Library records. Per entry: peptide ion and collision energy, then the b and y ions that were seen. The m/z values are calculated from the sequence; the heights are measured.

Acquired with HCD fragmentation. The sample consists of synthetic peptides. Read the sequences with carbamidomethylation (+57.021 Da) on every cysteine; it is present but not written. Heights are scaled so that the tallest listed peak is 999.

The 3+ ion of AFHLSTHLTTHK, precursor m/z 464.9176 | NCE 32
147.113 : 549 = y1;
219.113 : 242 = b2;
284.172 : 494 = y2;
300.179 : 44 = y5²⁺;
356.172 : 999 = b3;
368.709 : 439 = y6²⁺;
385.219 : 296 = y3;
397.701 : 286 = b7²⁺;
419.233 : 154 = y7²⁺;
454.243 : 132 = b8²⁺;
462.749 : 384 = y8²⁺;
469.256 : 362 = b4;
486.267 : 966 = y4;
519.291 : 724 = y9²⁺;
556.288 : 154 = b5;
587.820 : 900 = y10²⁺;
599.351 : 900 = y5;
657.336 : 132 = b6;
736.410 : 286 = y6;
794.394 : 143 = b7;
837.458 : 154 = y7;
907.478 : 132 = b8;
924.490 : 516 = y8;
1037.574 : 242 = y9

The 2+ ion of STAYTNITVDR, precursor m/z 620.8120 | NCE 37
175.119 : 569 = y1;
189.087 : 230 = b2;
260.124 : 130 = b3;
290.146 : 110 = y2;
389.214 : 140 = y3;
423.187 : 20 = b4;
490.262 : 599 = y4;
491.254 : 60 = y8²⁺;
603.346 : 280 = y5;
717.389 : 519 = y6;
818.437 : 999 = y7;
981.500 : 559 = y8;
1052.537 : 440 = y9

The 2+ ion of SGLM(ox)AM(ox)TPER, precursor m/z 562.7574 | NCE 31
145.061 : 30 = b2;
175.119 : 100 = y1;
258.145 : 420 = b3;
304.162 : 20 = y2;
401.214 : 380 = y3;
405.180 : 210 = b4;
434.189 : 300 = y7²⁺;
476.217 : 60 = b5;
490.731 : 180 = y8²⁺;
502.262 : 360 = y4;
519.241 : 30 = y9²⁺;
623.253 : 30 = b6;
649.297 : 400 = y5;
720.334 : 999 = y6;
867.370 : 480 = y7;
980.454 : 20 = y8

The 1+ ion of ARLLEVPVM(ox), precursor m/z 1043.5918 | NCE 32
166.053 : 50 = y1;
228.146 : 110 = b2;
265.122 : 30 = y2;
341.230 : 60 = b3;
362.174 : 380 = y3;
454.314 : 90 = b4;
461.243 : 60 = y4;
583.356 : 999 = b5;
682.425 : 559 = b6;
779.477 : 50 = b7;
878.546 : 350 = b8

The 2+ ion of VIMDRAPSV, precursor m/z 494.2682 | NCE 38
118.086 : 60 = y1;
205.118 : 10 = y2;
213.160 : 110 = b2;
302.171 : 150 = y3;
373.208 : 30 = y4;
529.309 : 160 = y5;
615.328 : 40 = b5;
644.336 : 150 = y6;
686.365 : 30 = b6;
775.377 : 999 = y7;
870.450 : 20 = b8;
888.461 : 180 = y8

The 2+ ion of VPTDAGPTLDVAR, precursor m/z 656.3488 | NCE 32
175.119 : 90 = y1;
197.128 : 180 = b2;
246.156 : 40 = y2;
298.176 : 70 = b3;
345.224 : 230 = y3;
386.222 : 80 = y7²⁺;
413.203 : 130 = b4;
414.732 : 30 = y8²⁺;
450.251 : 10 = y9²⁺;
460.251 : 90 = y4;
484.240 : 100 = b5;
541.262 : 50 = b6;
558.288 : 30 = y11²⁺;
573.336 : 60 = y5;
606.815 : 999 = y12²⁺;
674.383 : 60 = y6;
771.436 : 649 = y7;
828.457 : 969 = y8;
899.495 : 599 = y9;
967.473 : 30 = b10;
1014.521 : 539 = y10;
1115.569 : 659 = y11;
1212.622 : 100 = y12

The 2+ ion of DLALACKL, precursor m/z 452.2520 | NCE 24
132.102 : 337 = y1;
229.118 : 610 = b2;
260.197 : 105 = y2;
300.155 : 410 = b3;
302.678 : 21 = y5²⁺;
338.197 : 95 = y6²⁺;
386.705 : 21 = b7²⁺;
413.239 : 116 = b4;
420.228 : 158 = y3;
484.277 : 53 = b5;
491.265 : 589 = y4;
604.349 : 515 = y5;
644.307 : 32 = b6;
675.386 : 999 = y6;
772.402 : 137 = b7;
788.470 : 21 = y7

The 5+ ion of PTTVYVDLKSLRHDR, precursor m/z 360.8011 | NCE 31
175.119 : 420 = y1;
199.108 : 110 = b2;
290.146 : 30 = y2;
300.155 : 160 = b3;
342.205 : 120 = y8³⁺;
348.699 : 20 = y5²⁺;
380.548 : 110 = y9³⁺;
392.215 : 340 = y6²⁺;
399.224 : 90 = b4;
413.570 : 120 = y10³⁺;
427.205 : 80 = y3;
456.262 : 430 = y7²⁺;
467.925 : 20 = y11³⁺;
504.284 : 80 = b13³⁺;
512.804 : 539 = y8²⁺;
552.800 : 20 = b10²⁺;
570.318 : 999 = y9²⁺;
619.852 : 200 = y10²⁺

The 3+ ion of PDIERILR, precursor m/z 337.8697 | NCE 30
175.119 : 170 = y1;
213.087 : 40 = b2;
279.198 : 110 = y4²⁺;
288.203 : 50 = y2;
343.719 : 50 = y5²⁺;
400.261 : 500 = y6²⁺;
401.287 : 60 = y3;
457.775 : 999 = y7²⁺

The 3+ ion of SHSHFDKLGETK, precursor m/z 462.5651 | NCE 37
147.113 : 220 = y1;
225.098 : 999 = b2;
248.160 : 420 = y2;
312.130 : 130 = b3;
338.205 : 10 = y6²⁺;
356.146 : 70 = b6²⁺;
377.203 : 20 = y3;
420.193 : 30 = b7²⁺;
434.225 : 290 = y4;
449.189 : 110 = b4;
469.253 : 10 = y8²⁺;
476.735 : 10 = b8²⁺;
537.783 : 50 = y9²⁺;
547.309 : 220 = y5;
581.299 : 50 = y10²⁺;
596.258 : 30 = b5;
675.404 : 80 = y6;
790.430 : 80 = y7;
839.379 : 20 = b7;
937.499 : 80 = y8

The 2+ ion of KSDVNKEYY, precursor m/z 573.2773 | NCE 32
182.081 : 819 = y1;
216.134 : 140 = b2;
331.161 : 240 = b3;
345.145 : 999 = y2;
401.209 : 280 = b7²⁺;
430.230 : 240 = b4;
465.714 : 60 = y7²⁺;
482.740 : 619 = b8²⁺;
509.230 : 40 = y8²⁺;
544.273 : 340 = b5;
602.282 : 260 = y4;
672.367 : 500 = b6;
716.325 : 240 = y5;
801.410 : 599 = b7;
815.393 : 160 = y6;
930.420 : 280 = y7;
964.473 : 220 = b8;
1017.452 : 639 = y8

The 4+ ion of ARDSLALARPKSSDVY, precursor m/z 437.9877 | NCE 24
182.081 : 789 = y1;
215.606 : 30 = b4²⁺;
228.146 : 20 = b2;
272.148 : 40 = b5²⁺;
281.150 : 40 = y2;
307.666 : 60 = b6²⁺;
343.172 : 30 = b3;
364.208 : 20 = b7²⁺;
430.204 : 519 = b4;
451.925 : 20 = b13³⁺;
477.778 : 300 = b9²⁺;
490.267 : 629 = b14³⁺;
511.767 : 260 = y9²⁺;
523.290 : 599 = b15³⁺;
543.289 : 450 = b5;
568.309 : 739 = y10²⁺;
590.352 : 50 = b11²⁺;
603.828 : 999 = y11²⁺;
614.326 : 270 = b6;
633.867 : 20 = b12²⁺;
660.370 : 20 = y12²⁺;
677.383 : 50 = b13²⁺;
727.410 : 20 = b7;
734.897 : 100 = b14²⁺;
954.548 : 10 = b9

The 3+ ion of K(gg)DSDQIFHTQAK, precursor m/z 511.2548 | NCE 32
147.113 : 350 = y1;
218.150 : 210 = y2;
292.661 : 200 = y5²⁺;
346.208 : 120 = y3;
358.172 : 110 = b2;
366.195 : 190 = y6²⁺;
422.737 : 90 = y7²⁺;
445.204 : 50 = b3;
447.256 : 579 = y4;
486.767 : 110 = y8²⁺;
544.280 : 150 = y9²⁺;
560.231 : 70 = b4;
584.315 : 889 = y5;
587.796 : 589 = y10²⁺;
593.778 : 60 = b9²⁺;
645.310 : 749 = y11²⁺;
688.290 : 270 = b5;
731.383 : 999 = y6;
801.374 : 140 = b6;
844.468 : 350 = y7;
948.442 : 60 = b7;
972.526 : 70 = y8;
1087.553 : 80 = y9

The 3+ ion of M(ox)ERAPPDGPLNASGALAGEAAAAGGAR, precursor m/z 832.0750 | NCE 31
175.119 : 60 = y1;
301.142 : 10 = b5²⁺;
303.178 : 20 = y3;
360.199 : 120 = y4;
431.236 : 120 = y5;
433.186 : 40 = b3;
435.692 : 40 = b8²⁺;
484.219 : 90 = b9²⁺;
502.273 : 160 = y6;
504.223 : 120 = b4;
540.761 : 60 = b10²⁺;
573.310 : 250 = y7;
597.782 : 130 = b11²⁺;
615.315 : 20 = y15²⁺;
633.301 : 360 = b12²⁺;
644.347 : 280 = y8;
676.817 : 70 = b13²⁺;
705.328 : 120 = b14²⁺;
740.846 : 310 = b15²⁺;
773.390 : 160 = y9;
797.388 : 150 = b16²⁺;
813.356 : 170 = b7;
830.411 : 999 = y10;
832.907 : 330 = b17²⁺;
861.417 : 30 = b18²⁺;
870.377 : 200 = b8;
901.449 : 759 = y11;
1014.533 : 260 = y12;
1080.514 : 100 = b10;
1085.570 : 70 = y13;
1142.591 : 150 = y14;
1194.557 : 40 = b11;
1229.623 : 160 = y15;
1265.594 : 40 = b12;
1300.660 : 40 = y16;
1352.626 : 20 = b13;
1480.685 : 20 = b15